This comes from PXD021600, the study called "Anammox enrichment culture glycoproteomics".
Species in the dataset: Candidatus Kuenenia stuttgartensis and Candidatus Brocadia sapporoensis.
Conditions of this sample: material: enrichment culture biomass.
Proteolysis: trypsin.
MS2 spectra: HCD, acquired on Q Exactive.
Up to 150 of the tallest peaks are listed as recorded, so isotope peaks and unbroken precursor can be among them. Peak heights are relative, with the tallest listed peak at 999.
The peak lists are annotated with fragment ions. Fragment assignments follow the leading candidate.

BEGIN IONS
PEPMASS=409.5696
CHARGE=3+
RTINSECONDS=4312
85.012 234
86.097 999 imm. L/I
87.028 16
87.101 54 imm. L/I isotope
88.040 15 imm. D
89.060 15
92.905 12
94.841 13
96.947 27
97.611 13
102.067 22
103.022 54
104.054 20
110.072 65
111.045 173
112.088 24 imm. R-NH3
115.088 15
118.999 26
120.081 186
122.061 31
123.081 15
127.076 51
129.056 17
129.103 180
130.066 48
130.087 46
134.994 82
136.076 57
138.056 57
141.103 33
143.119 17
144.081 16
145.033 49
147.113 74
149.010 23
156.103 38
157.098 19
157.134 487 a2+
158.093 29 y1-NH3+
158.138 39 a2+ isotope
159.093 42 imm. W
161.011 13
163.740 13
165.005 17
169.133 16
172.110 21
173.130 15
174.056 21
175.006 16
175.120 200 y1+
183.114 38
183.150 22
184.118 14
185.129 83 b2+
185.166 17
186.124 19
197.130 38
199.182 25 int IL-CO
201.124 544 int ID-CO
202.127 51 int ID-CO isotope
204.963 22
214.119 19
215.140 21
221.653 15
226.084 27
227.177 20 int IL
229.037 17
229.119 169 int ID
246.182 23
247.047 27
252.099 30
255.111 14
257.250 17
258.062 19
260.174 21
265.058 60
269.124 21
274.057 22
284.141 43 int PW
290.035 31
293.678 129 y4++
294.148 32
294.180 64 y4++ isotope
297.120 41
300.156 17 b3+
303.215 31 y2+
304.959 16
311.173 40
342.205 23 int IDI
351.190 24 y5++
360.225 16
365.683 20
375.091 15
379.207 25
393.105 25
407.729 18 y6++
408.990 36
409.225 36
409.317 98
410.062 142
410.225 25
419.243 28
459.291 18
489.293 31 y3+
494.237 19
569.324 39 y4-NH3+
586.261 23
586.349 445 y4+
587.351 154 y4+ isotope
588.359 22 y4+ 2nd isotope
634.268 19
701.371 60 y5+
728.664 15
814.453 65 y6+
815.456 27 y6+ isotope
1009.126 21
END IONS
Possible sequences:
1. AIDILDPWKR (99%)
Molecular formula: C57H91N15O15
Precursor error: +4.1 ppm
Bonds covered: 8 of 9
Order not shown by the fragments: A1-I2